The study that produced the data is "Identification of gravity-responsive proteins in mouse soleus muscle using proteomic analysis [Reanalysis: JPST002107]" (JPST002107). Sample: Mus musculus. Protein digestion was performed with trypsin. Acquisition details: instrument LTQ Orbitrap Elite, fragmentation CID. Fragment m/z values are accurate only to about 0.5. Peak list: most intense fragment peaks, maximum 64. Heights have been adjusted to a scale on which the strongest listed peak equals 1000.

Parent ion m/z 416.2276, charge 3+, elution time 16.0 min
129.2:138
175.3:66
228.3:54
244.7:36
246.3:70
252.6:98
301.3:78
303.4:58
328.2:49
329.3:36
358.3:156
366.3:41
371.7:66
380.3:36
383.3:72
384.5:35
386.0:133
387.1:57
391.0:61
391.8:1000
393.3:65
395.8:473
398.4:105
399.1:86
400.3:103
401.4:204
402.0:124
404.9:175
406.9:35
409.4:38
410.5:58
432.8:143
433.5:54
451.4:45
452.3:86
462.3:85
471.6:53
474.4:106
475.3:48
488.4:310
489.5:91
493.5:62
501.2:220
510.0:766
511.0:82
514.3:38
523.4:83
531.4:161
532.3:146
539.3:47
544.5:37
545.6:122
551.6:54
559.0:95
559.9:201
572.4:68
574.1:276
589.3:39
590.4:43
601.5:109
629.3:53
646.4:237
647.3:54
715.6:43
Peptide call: [Carbamidomethyl]-KC[Carbamidomethyl]SVNLANKR (prob. 55%); else K[Carbamidomethyl]C[Carbamidomethyl]SVNLANKR (prob. 30%)
Too few site-determining ions to place the modification firmly.
Neutral mass: 1245.661 Da
Interpreted peaks for the first candidate: [(175.3, "y1"), (303.4, "y2"), (328.2, "b2-H2O"), (358.3, "y6++ or b9+++"), (380.3, "b6++"), (400.3, "y3-NH3"), (451.4, "y8++"), (488.4, "y4"), (489.5, "y4 M+1"), (514.3, "b4-H2O"), (531.4, "y9++"), (601.5, "y5"), (646.4, "b5"), (647.3, "b5 M+1"), (715.6, "y6")]